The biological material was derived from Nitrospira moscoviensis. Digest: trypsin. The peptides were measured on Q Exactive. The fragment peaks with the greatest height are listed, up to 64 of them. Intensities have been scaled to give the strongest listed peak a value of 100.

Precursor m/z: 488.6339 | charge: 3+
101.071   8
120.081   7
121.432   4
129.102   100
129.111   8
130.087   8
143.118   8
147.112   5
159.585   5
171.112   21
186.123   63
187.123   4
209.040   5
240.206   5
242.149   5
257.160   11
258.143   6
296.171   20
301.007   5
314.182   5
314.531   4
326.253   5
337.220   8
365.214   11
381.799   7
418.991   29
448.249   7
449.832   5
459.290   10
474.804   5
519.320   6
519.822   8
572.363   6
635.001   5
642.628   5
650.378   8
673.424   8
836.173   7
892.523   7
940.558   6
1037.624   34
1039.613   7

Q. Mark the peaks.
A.
ion	m/z
y1 +K	147.112
y4 +ALQ	459.290
y6 +TL	673.424
y6^2	337.220
y10	1037.624
y10^2	519.320
b2 +IG	171.112
b3 +A	242.149
b10	892.523
y1-18	129.102
y1-17	130.087
y2-18	257.160
y2-17	258.143
a2	143.118
internal GAGK	314.182
internal PGPI	365.214
Q immonium	101.071

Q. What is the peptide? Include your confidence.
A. IGAGKPGPITLALQK
Confidence in the match: 99%

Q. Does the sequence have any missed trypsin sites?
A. Zero.

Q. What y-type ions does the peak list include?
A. y1, y4, y6 and y10.

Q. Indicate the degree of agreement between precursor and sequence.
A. -5.0 ppm, based on a calculated m/z of 488.6363.

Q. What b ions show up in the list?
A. b2, b3 and b10.